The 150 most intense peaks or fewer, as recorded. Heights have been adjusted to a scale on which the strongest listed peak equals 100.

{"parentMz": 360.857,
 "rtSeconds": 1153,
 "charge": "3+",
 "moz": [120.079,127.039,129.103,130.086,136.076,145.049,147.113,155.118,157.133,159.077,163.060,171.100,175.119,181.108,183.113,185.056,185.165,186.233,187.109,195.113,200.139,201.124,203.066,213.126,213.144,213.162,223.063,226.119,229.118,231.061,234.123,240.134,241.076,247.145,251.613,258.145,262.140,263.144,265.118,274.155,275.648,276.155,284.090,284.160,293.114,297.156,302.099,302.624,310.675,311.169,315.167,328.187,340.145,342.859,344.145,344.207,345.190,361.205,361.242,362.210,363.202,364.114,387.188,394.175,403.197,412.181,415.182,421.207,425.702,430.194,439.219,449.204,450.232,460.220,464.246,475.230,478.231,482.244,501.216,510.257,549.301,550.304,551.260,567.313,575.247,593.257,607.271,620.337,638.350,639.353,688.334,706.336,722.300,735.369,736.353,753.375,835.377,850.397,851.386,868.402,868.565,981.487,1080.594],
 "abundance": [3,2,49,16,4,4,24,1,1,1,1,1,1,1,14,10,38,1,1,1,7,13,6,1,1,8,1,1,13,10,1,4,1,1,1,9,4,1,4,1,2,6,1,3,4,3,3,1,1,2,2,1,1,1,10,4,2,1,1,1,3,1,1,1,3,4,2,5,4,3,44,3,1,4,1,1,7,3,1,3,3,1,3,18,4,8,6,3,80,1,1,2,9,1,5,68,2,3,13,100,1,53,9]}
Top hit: VLDDAKYEK
How sure: 99%
Could also be: none close
Formula: C48H77N11O17
Theoretical neutral mass: 1079.5499 Da
Share of listed intensity explained: 81%
Bonds covered: 8 of 8
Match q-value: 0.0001
Species: Plasmodium falciparum
Residues the ladder does not order: none
Ion assignments: {"868.402": "y7", "638.350": "y5", "753.375": "y6", "981.487": "y8", "129.103": "y1-H2O", "439.219": "y3", "185.165": "a2", "147.113": "y1", "567.313": "y4", "130.086": "y1-NH3", "229.118": "internal LD", "201.124": "internal LD-CO", "344.145": "internal LDD", "231.061": "internal DD", "258.145": "y2-H2O", "213.162": "b2", "200.139": "internal AK", "478.231": "internal DAKY", "203.066": "internal DD-CO", "276.155": "y2", "736.353": "y6-NH3", "421.207": "y3-H2O", "425.702": "y7-H2O^2", "136.076": "immonium Y", "293.114": "internal YE", "265.118": "internal YE-CO", "284.160": "y4^2", "430.194": "internal DDAK", "482.244": "y8-H2O^2", "850.397": "y7-H2O", "302.099": "internal DDA", "363.202": "internal AKY", "549.301": "y4-H2O", "620.337": "y5-H2O", "415.182": "internal LDDA", "311.169": "y5-NH3^2", "275.648": "y4-NH3^2", "315.167": "internal DAK", "735.369": "y6-H2O", "328.187": "b3", "310.675": "y5-H2O^2", "639.353": "y5 13C", "550.304": "y4-H2O 13C"}

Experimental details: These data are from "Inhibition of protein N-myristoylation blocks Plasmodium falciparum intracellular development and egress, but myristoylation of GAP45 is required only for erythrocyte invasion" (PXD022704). Sample organism: Plasmodium falciparum 3D7. The sample: strain: 3D7; material: schizont-stage parasites (saponin-lysed infected erythrocytes); treatment: vehicle (DMSO); time: 11 hours labelling, 34 to 45 hours post-invasion; medium: RPMI 1640 with Albumax II; extract: YnMyr-labelled proteins, neutravidin enriched. Proteins were subjected to digestion with trypsin. Data acquired on Q Exactive.